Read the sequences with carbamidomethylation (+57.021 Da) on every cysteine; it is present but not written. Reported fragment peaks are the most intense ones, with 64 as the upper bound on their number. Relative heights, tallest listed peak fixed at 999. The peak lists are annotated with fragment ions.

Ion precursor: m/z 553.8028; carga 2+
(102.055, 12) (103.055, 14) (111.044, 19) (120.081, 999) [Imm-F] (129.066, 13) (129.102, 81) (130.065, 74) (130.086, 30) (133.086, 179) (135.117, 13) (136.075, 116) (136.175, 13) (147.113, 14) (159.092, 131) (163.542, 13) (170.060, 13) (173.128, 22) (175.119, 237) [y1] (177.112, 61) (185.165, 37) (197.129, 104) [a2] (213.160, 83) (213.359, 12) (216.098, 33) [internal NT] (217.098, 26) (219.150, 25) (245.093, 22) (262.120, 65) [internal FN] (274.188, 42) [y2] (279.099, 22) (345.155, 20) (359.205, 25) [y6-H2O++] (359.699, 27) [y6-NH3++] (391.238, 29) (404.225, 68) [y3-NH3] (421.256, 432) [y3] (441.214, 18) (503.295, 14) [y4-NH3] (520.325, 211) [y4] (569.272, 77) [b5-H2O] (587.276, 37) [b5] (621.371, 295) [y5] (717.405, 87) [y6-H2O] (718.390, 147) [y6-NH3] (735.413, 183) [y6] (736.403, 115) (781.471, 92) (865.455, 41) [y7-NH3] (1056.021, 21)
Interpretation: [-17.0265]-QIFNTVFVR, probability 99%
Share of listed intensity explained: 70%; Backbone bonds with an ion: 6 of 8; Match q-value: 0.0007

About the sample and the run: Sample origin: Trypanosoma brucei. BioID streptavidin enrichment; short SDS-PAGE single band, reduction, alkylation, in-gel trypsin digest; nanoLC C18 108 min gradient on Q Exactive, positive mode, top-12 data-dependent HCD. Sample conditions: material: cells; time: bloodstream form. The proteins had been digested by trypsin. These spectra were measured on Q Exactive. Charge deconvolution was applied to those fragments whose charge was readable.